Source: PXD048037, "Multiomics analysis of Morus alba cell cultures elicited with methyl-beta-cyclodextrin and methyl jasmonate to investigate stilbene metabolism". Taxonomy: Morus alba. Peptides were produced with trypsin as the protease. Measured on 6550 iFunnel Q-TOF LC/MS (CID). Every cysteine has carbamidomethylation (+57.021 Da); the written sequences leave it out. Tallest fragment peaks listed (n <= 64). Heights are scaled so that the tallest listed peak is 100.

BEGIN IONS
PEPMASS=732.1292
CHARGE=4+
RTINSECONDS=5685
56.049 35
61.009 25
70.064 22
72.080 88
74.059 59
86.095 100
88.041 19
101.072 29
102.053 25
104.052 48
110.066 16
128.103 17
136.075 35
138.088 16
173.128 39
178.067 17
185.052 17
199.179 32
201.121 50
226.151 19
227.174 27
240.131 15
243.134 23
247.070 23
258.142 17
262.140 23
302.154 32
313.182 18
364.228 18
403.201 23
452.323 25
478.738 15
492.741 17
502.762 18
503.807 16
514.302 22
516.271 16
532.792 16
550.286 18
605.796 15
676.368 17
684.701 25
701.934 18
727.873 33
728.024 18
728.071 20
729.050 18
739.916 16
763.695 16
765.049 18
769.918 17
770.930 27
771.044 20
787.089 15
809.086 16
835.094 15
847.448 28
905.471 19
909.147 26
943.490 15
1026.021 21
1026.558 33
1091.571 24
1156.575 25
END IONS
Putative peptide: VTGMLLEMDQTEVLHLIESPDALKDK
Probability: 90%
Modified residues: none
Chemical formula: C127H213N31O43S2
Theoretical neutral mass: 2924.4875 Da
Error: +0.1 ppm
Cleavages seen: 8 of 25
Matched peaks: y1^2 (74.059) | y2 (262.140) | y13^2 (739.916) | y18^2 (1026.021) | y19^2 (1091.571) | y19^3 (728.024) | y20^3 (771.044) | y24^3 (909.147) | b2 (201.121) | b3 (258.142) | y9-H2O^2 (492.741) | b3-H2O (240.131) | a2 (173.128) | precursor-NH3^4 (727.873) | int(LHL) (364.228) | imm(P) (70.064) | imm(V) (72.080) | imm(L/I) (86.095) | imm(E) (102.053) | imm(M) (104.052)